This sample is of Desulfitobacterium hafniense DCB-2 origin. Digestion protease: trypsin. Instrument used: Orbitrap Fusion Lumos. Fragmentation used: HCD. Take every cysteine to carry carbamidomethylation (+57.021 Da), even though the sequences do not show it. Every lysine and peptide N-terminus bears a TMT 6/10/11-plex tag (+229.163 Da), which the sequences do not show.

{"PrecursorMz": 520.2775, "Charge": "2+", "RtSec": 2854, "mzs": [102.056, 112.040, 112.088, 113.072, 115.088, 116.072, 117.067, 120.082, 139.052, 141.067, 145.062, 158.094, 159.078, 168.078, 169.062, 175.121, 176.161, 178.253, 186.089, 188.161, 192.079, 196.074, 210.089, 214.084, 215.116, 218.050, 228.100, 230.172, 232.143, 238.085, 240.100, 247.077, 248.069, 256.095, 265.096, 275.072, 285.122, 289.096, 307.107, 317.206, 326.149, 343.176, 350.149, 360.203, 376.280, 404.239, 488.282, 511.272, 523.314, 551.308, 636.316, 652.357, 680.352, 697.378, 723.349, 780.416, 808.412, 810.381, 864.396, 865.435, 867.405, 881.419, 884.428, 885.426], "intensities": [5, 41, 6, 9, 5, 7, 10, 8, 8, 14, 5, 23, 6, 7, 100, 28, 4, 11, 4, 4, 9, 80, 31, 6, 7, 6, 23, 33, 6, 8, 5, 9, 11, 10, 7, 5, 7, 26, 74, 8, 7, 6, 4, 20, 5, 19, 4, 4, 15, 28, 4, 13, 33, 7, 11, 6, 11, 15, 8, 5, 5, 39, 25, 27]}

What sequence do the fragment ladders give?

The 2+ precursor ion, m/z 520.2775, has neutral mass 1038.540 Da.

For the y series, read from the C-terminus and start from water plus a proton (19.018):
y1 175.121: +156.103 = R
y2 232.143: +57.022 = G
y3 360.203: +128.060 = Q
y5 636.316: +276.113 = maybe E + F; order not shown
y6 723.349: +87.033 = S
Taking the last y ion from MH+ leaves 316.20 = S with the terminal +229.16

b ladder, read from the N-terminal end, beginning with a proton (1.007):
b1 317.206: +316.199 = S with the terminal +229.16
b2 404.239: +87.033 = S
b3 551.308: +147.069 = F
b4 680.352: +129.044 = E
b5 808.412: +128.060 = Q
b6 865.435: +57.023 = G
Delta (MH+ - H2O - last b): 156.10 = R

matched_peptide = SSFEQGR; calculated_mass = 1038.530 Da.

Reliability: near certain
Peak assignments: 680.35 = b4 | 230.17 = whole tag | 175.12 = y1 | 551.31 = b3 | 158.09 = y1-NH3 | 360.20 = y3 | 404.24 = b2 | 523.31 = a3 | 652.36 = a4 | 808.41 = b5 | 723.35 = y6 | 120.08 = Imm-F | 317.21 = b1 | 215.12 = y2-NH3 | 112.09 = Imm-R-NH3 | 343.18 = y3-NH3 | 232.14 = y2 | 780.42 = a5 | 865.44 = b6 | 102.06 = Imm-E | 636.32 = y5 | 511.27 = precursor-H2O++